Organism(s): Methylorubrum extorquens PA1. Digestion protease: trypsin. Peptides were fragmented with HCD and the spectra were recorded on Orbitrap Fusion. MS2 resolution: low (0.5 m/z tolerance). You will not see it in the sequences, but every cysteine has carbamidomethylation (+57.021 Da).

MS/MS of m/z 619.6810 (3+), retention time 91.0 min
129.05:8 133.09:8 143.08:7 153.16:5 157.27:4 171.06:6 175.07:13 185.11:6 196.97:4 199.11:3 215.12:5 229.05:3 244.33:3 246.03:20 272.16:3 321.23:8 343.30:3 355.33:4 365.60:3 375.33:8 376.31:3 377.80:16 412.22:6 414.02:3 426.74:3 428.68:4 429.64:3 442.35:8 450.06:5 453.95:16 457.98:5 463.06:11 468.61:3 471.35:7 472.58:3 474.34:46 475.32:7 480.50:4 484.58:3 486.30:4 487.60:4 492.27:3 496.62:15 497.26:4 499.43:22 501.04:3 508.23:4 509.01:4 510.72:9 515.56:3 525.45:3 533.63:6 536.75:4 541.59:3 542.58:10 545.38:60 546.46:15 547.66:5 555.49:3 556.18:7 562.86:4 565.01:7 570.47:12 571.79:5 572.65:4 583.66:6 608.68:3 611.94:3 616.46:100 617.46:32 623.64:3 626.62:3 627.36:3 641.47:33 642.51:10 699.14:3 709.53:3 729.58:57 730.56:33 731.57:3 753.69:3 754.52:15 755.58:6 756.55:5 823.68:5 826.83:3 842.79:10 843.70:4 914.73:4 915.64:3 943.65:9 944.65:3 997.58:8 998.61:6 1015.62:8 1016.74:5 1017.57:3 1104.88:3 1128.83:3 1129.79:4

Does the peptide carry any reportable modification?
None to report.

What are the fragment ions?
y1 (175.07), y3 (375.33), y4 (474.34), y5 (545.38), y6 (616.46), y9 (943.65), b5 (471.35), b6 (570.47), b7 (641.47), b8 (754.52), b8(2+) (377.80), b10 (1015.62), b10-H2O (997.58), b10-H2O(2+) (499.43), y7 or y14(2+) (729.58), y4 M+1 (475.32), y5 M+1 (546.46), y6 M+1 (617.46), b7 M+1 (642.51), b8 M+1 (755.58), y9 M+1 (944.65), b10 M+1 (1016.74)

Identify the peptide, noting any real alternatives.
#1 KAAEAVALCTLLAAVEAR: near certain, 99%